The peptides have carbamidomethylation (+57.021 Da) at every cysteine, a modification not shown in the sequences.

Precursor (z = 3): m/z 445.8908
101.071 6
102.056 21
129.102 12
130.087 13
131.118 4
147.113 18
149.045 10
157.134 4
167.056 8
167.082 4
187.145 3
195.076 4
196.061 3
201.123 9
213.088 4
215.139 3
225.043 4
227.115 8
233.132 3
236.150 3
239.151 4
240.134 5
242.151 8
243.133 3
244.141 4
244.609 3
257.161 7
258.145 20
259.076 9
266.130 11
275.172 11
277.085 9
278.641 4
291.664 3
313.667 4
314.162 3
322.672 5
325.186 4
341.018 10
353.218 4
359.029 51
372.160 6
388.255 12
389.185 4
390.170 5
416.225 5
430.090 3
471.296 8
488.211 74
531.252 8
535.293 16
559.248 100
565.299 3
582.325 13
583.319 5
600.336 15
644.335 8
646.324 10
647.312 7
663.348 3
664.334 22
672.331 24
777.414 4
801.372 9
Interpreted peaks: y1+ = 147.113, y2+ = 275.172, y3+ = 388.255, y4+ = 535.293, y5+ = 664.334, y6+ = 777.414, b2+ = 244.141, b4+ = 488.211, b4++ = 244.609, b5+ = 559.248, b6+ = 672.331, b7+ = 801.372, b9++ = 531.252, y1-H2O+ = 129.102, y1-NH3+ = 130.087, y2-H2O+ = 257.161, y2-NH3+ = 258.145, y4-CH4SO+ = 471.296, y5-CH4SO+ = 600.336, y5-H2O+ = 646.324, y5-NH3+ = 647.312, b2-NH3+ = 227.115, a6+ = 644.335, internal-LE-CO = 215.139, internal-LQ = 242.151, internal-LE = 243.133, internal-EM(ox)-H2O = 259.076, internal-EM(ox) = 277.085, internal-LEM(ox)-H2O = 372.160, internal-M(ox)LQ = 389.185, internal-LEM(ox) = 390.170, imm. Q = 101.071, imm. E = 102.056
Top candidate: SREDALEM(ox)LQK
Confidence: 0.99
Close rivals: none
Mods: oxidation on M8 | Elemental formula: C54H94N16O21S | Theoretical neutral mass: 1334.6500 Da | Explained intensity: 70% | Bonds covered: 8 of 10 | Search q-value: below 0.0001 | Protein match: fructose-bisphosphate aldolase (Pden_1920, A1B3C0) | Observed mass: 1334.651 Da | Order not fixed by the main ion series: S1-R2, E3-D4

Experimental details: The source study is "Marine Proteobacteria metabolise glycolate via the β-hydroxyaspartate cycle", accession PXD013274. Species of origin: Paracoccus denitrificans PD1222. Sample details: strain: PD1222; material: cells; time: mid-exponential phase; extract: SDS lysate, tryptic peptides (SP3). Digestion protease: trypsin. Instrument | Q Exactive.